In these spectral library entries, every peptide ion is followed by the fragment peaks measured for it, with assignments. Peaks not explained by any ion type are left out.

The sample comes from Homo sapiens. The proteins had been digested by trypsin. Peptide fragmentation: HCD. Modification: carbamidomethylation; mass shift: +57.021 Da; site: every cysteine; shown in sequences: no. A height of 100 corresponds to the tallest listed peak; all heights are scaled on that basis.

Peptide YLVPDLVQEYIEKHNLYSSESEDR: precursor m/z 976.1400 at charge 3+
102.0558|4 <imm(E)>,110.0717|27 <imm(H)>
136.0757|84 <imm(Y)>,158.0927|4 <y1-NH3>
175.1189|43 <y1>,185.0921|12 <PD-CO internal>
197.1283|4 <VP internal>,201.1226|16 <DL-CO internal>
213.0868|39 <PD internal>,228.1339|10 <VQ internal>
229.1178|9 <DL internal>,249.1595|100 <a2>
258.1098|6 <QE internal>,277.1542|70 <b2>
290.1449|5 <y2>,326.1703|35 <PDL internal>
425.2393|6 <LVPD internal>,506.2207|5 <y4>
682.3364|5 <PDLVQE internal>,722.2870|4 <y6>
809.3256|13 <y7>,972.3943|19 <y8>
991.4312|4 <y16-NH3(2+)>,999.9691|4 <y16(2+)>
1055.4679|4 <y17-NH3(2+)>,1085.4803|5 <y9>
1113.5231|3 <y18(2+)>,1170.0403|4 <y19(2+)>
1199.5148|13 <y10>,1276.0941|10 <y21(2+)>
1336.5734|13 <y11>
ID confidence: 99%

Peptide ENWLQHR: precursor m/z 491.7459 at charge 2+
110.0714|5 <imm(H)>,159.0913|56 <imm(W)>
175.1186|32 <y1>,226.0827|25 <b2-H2O>
244.0933|13 <b2>,312.1774|37 <y2>
361.6895|13 <y5-NH3(2+)>,370.2024|26 <y5(2+)>
412.1611|28 <b3-H2O>,422.2249|8 <y3-H2O>
423.2143|7 <y3-NH3>,427.2249|12 <y6(2+)>
430.1748|9 <b3>,440.2349|100 <y3>
482.7385|55 <parent-H2O(2+)>,536.2870|7 <y4-NH3>
553.3193|73 <y4>,739.4000|59 <y5>
ID confidence: 99%

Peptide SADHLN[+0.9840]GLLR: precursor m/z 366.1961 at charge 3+
110.0715|32 <imm(H)>,112.0872|2 <imm(R-NH3)>
131.0815|63 <a2>,141.0660|2 <b2-H2O>
145.0607|1 <N[+0.9840]G-CO internal>,158.0927|6 <y1-NH3>
159.0762|16 <b2>,173.0564|1 <N[+0.9840]G internal>
175.1189|31 <y1>,187.0727|1 <AD internal>
206.0846|1 <b4(2+)>,223.1556|8 <HL-CO internal>
225.0982|16 <DH-CO internal>,227.1747|1 <LL internal>
251.1497|11 <HL internal>,253.0929|69 <DH internal>
271.1764|10 <y2-NH3>,286.1395|3 <LN[+0.9840]G internal>
288.2028|29 <y2>,324.1296|28 <ADH internal>
383.1673|11 <a4>,393.1508|2 <b4-H2O>
401.2856|14 <y3>,411.1598|13 <b4>
412.2420|37 <y7(2+)>,437.2161|6 <ADHL internal>
441.2847|2 <y4-NH3>,458.3081|68 <y4>
460.7516|9 <y8-H2O(2+)>,469.7563|26 <y8(2+)>
481.2060|9 <DHLN[+0.9840] internal>,496.2676|9 <y9-H2O(2+)>
505.2749|29 <y9(2+)>,524.2473|2 <b5>
556.3057|11 <y5-NH3>,573.3348|100 <y5>
686.4182|62 <y6>,696.2936|6 <b7>
ID confidence: 99%

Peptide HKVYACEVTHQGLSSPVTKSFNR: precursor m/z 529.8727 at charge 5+
101.0714|12 <imm(Q)>,102.0553|30 <imm(E)>
110.0715|85 <imm(H)>,120.0808|63 <imm(F)>
129.1114|6 <imm(R)>,133.0431|14 <imm(C(cam))>
136.0756|100 <imm(Y)>,143.1178|13 <GL-CO internal>
169.1327|16 <PV-CO internal>,171.1121|10 <GL internal>
173.1289|10 <VT-CO internal>,175.1189|30 <y1>
197.1285|7 <PV internal>,201.1239|18 <VT internal>
207.1141|15 <YA-CO internal>,229.1173|5 <EV internal>
230.1501|11 <TK internal>,235.1075|5 <YA internal>
239.1125|5 <TH internal>,240.1346|4 <GLS-H2O internal>
248.1498|5 <b2-H2O>,258.1455|10 <GLS internal>
262.0865|5 <CE-CO internal>,266.1606|16 <b2>
290.0795|5 <CE internal>,298.1761|6 <PVT internal>
326.1816|11 <y5(2+)>,365.2284|6 <b3>
436.2260|15 <y3>,444.7032|4 <b7(2+)>
470.8880|5 <b12(3+)>,471.2253|7 <b12(3+)+i>
474.7635|17 <y8(2+)>,518.2753|6 <y9(2+)>
523.2626|76 <y4>,537.5933|5 <b14(3+)>
561.7990|4 <y10(2+)>,646.8481|7 <y12(2+)>
651.3568|29 <y5>,705.8327|5 <b12(2+)>
752.4038|47 <y6>,762.3600|5 <b13(2+)>
796.8857|4 <b14-H2O(2+)>,840.3998|11 <b15-H2O(2+)>
851.4686|5 <y7>,948.5255|25 <y8>
ID confidence: 98%

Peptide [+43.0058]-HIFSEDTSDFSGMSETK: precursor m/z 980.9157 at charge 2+
147.1127|9 <y1>,153.0769|45 <a1>
181.0717|100 <b1>,189.0877|1 <TS internal>
217.0813|6 <SE internal>,230.1492|6 <y2-H2O>
248.1599|23 <y2>,263.1005|1 <DF internal>
266.1602|8 <a2>,294.1552|53 <b2>
359.1942|6 <y3-H2O>,377.2038|3 <y3>
441.2242|5 <b3>,464.2351|16 <y4>
595.2768|2 <y5>,652.2949|14 <y6>
721.3184|2 <y7-H2O>,739.3281|17 <y7>
886.3903|16 <y8>,1001.4242|5 <y9>
1002.4229|5 <y9+i>,1088.4539|6 <y10>
1189.4946|13 <y11>,1304.5203|6 <y12>
1305.5309|7 <y12+i>,1433.5675|2 <y13>
1503.5824|2 <y14-NH3>,1520.6135|11 <y14>
1649.6534|3 <y15-H2O>,1650.6617|5 <y15-NH3>
1667.6628|13 <y15>
ID confidence: 99%